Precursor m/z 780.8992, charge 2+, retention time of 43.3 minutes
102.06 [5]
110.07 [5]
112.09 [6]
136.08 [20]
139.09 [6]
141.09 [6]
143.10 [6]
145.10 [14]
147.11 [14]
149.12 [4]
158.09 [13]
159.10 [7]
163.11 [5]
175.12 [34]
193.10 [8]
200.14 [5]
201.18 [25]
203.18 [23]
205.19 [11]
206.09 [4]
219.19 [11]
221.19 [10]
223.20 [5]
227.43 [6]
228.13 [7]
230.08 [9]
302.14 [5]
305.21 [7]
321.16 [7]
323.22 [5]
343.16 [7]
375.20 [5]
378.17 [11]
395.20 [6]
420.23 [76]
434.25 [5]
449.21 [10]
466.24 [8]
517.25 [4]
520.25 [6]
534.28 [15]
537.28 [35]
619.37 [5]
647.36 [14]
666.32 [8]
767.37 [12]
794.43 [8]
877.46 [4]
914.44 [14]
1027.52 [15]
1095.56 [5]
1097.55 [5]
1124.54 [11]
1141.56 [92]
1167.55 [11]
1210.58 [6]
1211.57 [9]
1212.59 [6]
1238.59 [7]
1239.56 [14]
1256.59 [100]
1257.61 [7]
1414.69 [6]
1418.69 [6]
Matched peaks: y1 (175.12), y3 (395.20), y4 (466.24), y5 (537.28), y6 (666.32), y7 (767.37), y8 (914.44), y9 (1027.52), y10 (1141.56), b1 (420.23), b2 (534.28), b3 (647.36), b4 (794.43), b7 (1095.56), y1-NH3 (158.09), y2-NH3 (321.16), y3-NH3 (378.17), y4-NH3 (449.21), y5-NH3 (520.25), y10-NH3 (1124.54), b2-NH3 (517.25), b5-H2O (877.46), a3 (619.37), internal-NL-CO (200.14), internal-NL (228.13), internal-TEA (302.14), internal-NLF (375.20), immonium E (102.06), immonium R-NH3 (112.09), immonium Y (136.08), tag ion (305.21)
Ranked matches:
1. [iTRAQ8plex]-N[Deamidated]NLFTEAAGYR, probability 99%
Modifications: an iTRAQ 8-plex tag on the N-terminus and deamidation on N1; Calculated mass: 1559.7887 Da; Precursor error: -3.1 ppm; Bonds covered: 9 of 10; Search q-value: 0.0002; Order not shown by the fragments: G9-Y10

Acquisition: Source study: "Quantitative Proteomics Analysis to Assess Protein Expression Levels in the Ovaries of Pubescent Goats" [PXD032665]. The biological source of the sample is Capra hircus. Experimental condition: strain: Anhui white goat; material: ovary; itraq mix: prepubertal and pubertal ovaries. Protease for the digest: trypsin. The experiment used Q Exactive HF as its mass spectrometer.